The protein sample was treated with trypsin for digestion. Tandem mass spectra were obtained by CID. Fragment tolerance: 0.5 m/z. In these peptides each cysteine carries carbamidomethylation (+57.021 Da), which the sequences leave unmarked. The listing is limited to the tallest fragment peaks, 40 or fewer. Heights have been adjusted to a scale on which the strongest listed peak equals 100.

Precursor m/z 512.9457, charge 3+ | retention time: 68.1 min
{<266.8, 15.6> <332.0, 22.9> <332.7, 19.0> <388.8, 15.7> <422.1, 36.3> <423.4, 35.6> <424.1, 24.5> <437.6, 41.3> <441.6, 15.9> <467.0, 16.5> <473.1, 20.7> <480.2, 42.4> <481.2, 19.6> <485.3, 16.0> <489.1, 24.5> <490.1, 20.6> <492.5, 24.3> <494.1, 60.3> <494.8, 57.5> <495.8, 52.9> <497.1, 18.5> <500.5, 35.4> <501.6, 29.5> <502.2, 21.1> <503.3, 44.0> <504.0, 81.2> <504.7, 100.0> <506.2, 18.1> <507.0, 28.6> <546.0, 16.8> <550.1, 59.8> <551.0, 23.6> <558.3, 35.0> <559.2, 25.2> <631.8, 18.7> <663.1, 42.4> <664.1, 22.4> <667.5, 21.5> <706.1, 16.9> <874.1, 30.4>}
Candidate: FEHLSFLIQFAGK
Match probability: 99%
Formula: C75H109N17O18 | Precursor error: +1.1 ppm | Cleavages seen: 6 of 12 | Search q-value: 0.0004 | Precursor neutral mass: 1535.815 Da | Residues the ladder does not order: F1-F6, G12-K13
Explained peaks:
494.1  b8^2
550.1  y5
663.1  y6
437.6  b7^2
422.1  y4
558.3  b9^2
874.1  b7
507.0  prec-H2O^3
551.0  y5 isotope
332.0  y6^2
664.1  y6 isotope
667.5  b11^2
631.8  b10^2
485.3  b8-H2O^2
388.8  y7^2